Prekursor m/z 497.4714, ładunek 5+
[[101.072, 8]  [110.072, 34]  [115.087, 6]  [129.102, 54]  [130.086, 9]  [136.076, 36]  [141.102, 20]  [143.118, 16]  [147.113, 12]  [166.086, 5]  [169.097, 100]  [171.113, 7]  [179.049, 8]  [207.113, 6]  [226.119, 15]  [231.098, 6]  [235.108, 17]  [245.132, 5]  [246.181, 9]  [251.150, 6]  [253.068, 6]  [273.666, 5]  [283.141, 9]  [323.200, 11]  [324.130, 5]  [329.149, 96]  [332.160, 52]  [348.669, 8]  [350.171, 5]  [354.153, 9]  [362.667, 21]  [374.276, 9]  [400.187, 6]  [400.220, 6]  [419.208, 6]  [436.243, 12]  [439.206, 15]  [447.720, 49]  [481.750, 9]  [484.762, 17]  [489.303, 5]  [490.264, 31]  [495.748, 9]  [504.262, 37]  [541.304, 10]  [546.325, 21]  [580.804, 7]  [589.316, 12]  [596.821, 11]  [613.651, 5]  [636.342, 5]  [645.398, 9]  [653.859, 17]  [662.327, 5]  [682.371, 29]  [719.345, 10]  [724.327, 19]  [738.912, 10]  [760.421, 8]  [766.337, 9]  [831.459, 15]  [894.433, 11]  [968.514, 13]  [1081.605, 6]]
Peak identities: 101.072 imm Q | 110.072 imm H | 129.102 y1-18 | 130.086 y1-17 | 143.118 internal-LG-28 | 147.113 y1 | 171.113 internal-LG | 226.119 internal-PQ | 246.181 y2 | 251.150 internal-HL | 273.666 y5(2+) | 283.141 internal-GPQ | 323.200 y6(2+) | 324.130 internal-HAD | 354.153 b6-17(2+) | 362.667 b6(2+) | 374.276 y3 | 400.220 internal-VGDK | 419.208 b7(2+) | 436.243 y12(3+) | 439.206 b8-17(2+) | 447.720 b8(2+) | 484.762 y9(2+) | 489.303 y4 | 495.748 b9-17(2+) | 504.262 b9(2+) | 541.304 y10(2+) | 546.325 y5 | 580.804 b11-17(2+) | 589.316 b11(2+) | 596.821 y11-17(2+) | 613.651 b17(3+) | 645.398 y6 | 653.859 y12(2+) | 662.327 internal-PQLHAD | 682.371 y13(2+) | 724.327 b6 | 738.912 y14(2+) | 760.421 y7 | 831.459 y8 | 894.433 b8 | 968.514 y9 | 1081.605 y10
Proposed peptide: KAEEEHLGILGPQLHADVGDKVK [0.99]
Theoretical neutral mass: 2482.3180 Da
Matched intensity: 57%
Bond coverage: 16 of 22
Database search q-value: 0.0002
Organism: Homo sapiens
Stretches of unproven order: K1-H6, P12-Q13

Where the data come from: Source species: Homo sapiens. Proteins were proteolysed with trypsin. For these measurements the instrument was Q Exactive.